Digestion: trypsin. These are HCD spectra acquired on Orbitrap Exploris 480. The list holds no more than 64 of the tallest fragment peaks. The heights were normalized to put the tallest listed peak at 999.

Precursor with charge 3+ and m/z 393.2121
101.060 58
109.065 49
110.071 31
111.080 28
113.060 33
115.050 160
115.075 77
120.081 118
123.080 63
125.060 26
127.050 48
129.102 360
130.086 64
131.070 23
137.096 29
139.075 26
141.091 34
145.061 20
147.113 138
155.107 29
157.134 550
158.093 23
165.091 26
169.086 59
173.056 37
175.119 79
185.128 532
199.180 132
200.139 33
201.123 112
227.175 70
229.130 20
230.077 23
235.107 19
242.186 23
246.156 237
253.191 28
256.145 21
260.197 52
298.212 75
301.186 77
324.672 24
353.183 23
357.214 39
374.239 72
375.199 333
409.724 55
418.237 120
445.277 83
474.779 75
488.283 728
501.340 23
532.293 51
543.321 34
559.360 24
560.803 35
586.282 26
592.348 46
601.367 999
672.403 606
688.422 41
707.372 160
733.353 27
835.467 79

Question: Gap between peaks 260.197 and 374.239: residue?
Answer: The step is 114.042; asparagine (N) has residue mass 114.043 and matches it.

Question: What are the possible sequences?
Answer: GGDIKDFANLK (confidence 0.99)

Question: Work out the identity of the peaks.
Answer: 115.050 is b2, 120.081 is imm. F, 129.102 is y1-H2O, 130.086 is y1-NH3, 147.113 is y1, 230.077 is b3, 242.186 is y2-H2O, 260.197 is y2, 357.214 is y3-NH3, 374.239 is y3, 409.724 is y7-NH3++, 418.237 is y7++, 445.277 is y4, 474.779 is y8++, 532.293 is y9++, 560.803 is y10++, 586.282 is b6, 592.348 is y5, 707.372 is y6, 733.353 is b7, 835.467 is y7